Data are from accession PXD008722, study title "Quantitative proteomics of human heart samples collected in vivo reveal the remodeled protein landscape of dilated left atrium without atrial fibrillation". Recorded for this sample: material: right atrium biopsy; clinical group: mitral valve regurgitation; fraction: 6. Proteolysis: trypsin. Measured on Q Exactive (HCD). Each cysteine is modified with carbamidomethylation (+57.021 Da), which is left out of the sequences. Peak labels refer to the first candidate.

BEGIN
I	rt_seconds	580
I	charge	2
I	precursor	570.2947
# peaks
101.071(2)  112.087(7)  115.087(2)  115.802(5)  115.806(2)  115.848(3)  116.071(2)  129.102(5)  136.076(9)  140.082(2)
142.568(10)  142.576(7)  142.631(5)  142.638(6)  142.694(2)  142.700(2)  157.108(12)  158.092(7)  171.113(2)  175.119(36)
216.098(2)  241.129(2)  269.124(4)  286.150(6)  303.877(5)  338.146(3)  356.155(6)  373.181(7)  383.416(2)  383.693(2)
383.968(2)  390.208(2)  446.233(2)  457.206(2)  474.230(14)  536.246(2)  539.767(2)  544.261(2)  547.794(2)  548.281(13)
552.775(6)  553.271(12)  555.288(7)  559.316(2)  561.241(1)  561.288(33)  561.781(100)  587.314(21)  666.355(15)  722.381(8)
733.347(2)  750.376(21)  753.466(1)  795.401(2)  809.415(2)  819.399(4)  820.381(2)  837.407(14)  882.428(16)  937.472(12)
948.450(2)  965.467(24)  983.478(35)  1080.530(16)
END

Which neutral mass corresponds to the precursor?
The expression (m/z − 1.00728) × 2 evaluates to 1138.575 Da.

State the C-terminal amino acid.
Residue: arginine (R).

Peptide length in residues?
Length: 9 residues.

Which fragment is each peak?
- 175.119: y1
- 390.208: y3
- 553.271: y4
- 666.355: y5
- 795.401: y6
- 882.428: y7
- 983.478: y8
- 474.230: b4
- 587.314: b5
- 750.376: b6
- 837.407: b7
- 965.467: b8
- 157.108: y1-H2O
- 158.092: y1-NH3
- 286.150: y2-NH3
- 373.181: y3-NH3
- 536.246: y4-NH3
- 241.129: b2-NH3
- 457.206: b4-NH3
- 733.347: b6-NH3
- 819.399: b7-H2O
- 820.381: b7-NH3
- 446.233: a4
- 559.316: a5
- 722.381: a6
- 809.415: a7
- 937.472: a8
- 561.288: precursor-H2O++
- 561.781: precursor-NH3++
- 216.098: internal SQ
- 101.071: immonium Q
- 112.087: immonium R-NH3
- 136.076: immonium Y

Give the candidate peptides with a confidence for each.
RTSEIYSQR (almost certain, 99%)

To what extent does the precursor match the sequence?
Calculation gives m/z 570.2938, hence an error of +1.5 ppm.

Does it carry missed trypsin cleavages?
Missed sites: 1, after R1.